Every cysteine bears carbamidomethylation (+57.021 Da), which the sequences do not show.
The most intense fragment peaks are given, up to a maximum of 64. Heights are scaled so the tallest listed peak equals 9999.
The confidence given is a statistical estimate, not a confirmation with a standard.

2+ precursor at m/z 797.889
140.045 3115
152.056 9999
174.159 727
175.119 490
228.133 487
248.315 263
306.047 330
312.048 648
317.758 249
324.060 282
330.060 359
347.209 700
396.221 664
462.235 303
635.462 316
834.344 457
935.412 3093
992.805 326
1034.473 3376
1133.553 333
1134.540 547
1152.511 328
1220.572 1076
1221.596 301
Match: VGAFSVVTSDADEAAR
Estimated confidence: 90%
Alternatives: none in contention
Mods: none
Bonds covered: 7 of 15
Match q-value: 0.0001
Precursor neutral mass: 1593.763 Da
Peak identities:
m/z 1034.473: y10
m/z 935.412: y9
m/z 1220.572: y12
m/z 175.119: y1
m/z 228.133: b3
m/z 834.344: y8
m/z 1133.553: y11
m/z 462.235: b5

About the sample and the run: Organism(s): Caenorhabditis elegans. Sample conditions: material: whole worm lysate, RNA bait pulldown; time: gravid adult; medium: NGM plates with E. coli HB101. The proteins underwent trypsin digestion. Instrument of acquisition: Q Exactive. Note that fragments of known charge are reported as if singly charged.